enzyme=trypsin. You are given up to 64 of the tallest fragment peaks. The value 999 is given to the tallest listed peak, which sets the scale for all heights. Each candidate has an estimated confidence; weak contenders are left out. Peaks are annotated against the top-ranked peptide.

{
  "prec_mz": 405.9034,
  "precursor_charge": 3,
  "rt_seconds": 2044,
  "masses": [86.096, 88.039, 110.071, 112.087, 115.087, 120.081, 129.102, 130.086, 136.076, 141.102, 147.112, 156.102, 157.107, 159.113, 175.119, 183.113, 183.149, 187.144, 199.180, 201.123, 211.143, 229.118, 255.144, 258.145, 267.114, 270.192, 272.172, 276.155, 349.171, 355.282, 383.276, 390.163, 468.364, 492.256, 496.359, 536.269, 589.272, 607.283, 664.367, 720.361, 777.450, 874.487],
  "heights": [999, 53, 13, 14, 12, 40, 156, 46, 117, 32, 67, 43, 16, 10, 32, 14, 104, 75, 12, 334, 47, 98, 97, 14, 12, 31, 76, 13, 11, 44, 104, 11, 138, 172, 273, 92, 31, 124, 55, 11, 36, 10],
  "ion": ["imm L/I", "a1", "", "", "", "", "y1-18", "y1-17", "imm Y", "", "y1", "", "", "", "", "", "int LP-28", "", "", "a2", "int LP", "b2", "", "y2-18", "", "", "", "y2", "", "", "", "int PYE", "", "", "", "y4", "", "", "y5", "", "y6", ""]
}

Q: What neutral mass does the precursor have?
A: A neutral mass of 1214.688 Da follows from (m/z − 1.00728) × 3.

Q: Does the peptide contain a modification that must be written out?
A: No.

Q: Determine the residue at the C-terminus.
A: The residue is lysine (K).

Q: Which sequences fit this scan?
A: DILPLKPYEK
Confidence: 99%
Probable second peptide in the scan: RIILIDGYPR/3 at m/z 405.91, with 175.12 (y1); 270.19 (b2); 272.17 (y2); 383.28 (b3); 492.26 (y4); 496.36 (b4); 607.28 (y5); 720.36 (y6)